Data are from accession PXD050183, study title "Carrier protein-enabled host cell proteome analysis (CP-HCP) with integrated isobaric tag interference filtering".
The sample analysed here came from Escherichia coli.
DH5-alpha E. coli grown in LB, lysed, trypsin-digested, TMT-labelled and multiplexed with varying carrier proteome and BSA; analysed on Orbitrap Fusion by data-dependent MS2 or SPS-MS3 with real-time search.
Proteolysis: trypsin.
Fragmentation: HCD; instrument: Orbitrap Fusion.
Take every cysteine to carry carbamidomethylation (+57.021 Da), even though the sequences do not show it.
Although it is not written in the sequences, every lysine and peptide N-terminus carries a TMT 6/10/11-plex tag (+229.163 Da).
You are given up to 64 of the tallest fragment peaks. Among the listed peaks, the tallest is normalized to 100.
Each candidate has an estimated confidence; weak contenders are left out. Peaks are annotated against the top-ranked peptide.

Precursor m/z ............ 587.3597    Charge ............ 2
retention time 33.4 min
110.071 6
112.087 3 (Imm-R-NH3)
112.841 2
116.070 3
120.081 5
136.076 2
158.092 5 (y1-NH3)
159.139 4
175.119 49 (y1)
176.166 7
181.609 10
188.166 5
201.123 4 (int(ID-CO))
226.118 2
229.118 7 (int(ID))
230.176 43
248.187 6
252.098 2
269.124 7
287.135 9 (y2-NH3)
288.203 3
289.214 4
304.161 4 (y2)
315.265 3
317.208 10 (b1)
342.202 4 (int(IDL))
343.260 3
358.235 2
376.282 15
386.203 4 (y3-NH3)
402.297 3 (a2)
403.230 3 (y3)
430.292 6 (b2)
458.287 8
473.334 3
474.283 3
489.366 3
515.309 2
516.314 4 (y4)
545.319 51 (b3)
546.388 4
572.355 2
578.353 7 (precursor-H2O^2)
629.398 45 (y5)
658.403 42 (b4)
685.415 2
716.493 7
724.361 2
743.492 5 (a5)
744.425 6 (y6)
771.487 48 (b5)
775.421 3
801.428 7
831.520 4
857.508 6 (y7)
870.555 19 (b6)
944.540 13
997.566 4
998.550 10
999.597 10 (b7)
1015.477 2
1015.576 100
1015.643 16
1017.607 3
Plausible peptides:
- SIDLLVER [0.99]
Mass error: +6.9 ppm
Cleavages seen: 7 of 7
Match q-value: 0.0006
Protein: Adenine phosphoribosyltransferase (apt, Q8XD48)
Protein positions: 44-51
Taxon: Escherichia coli
Precursor neutral mass: 1172.705 Da
Peptide ends: one end was not made by the enzyme
Residues the ladder does not order: none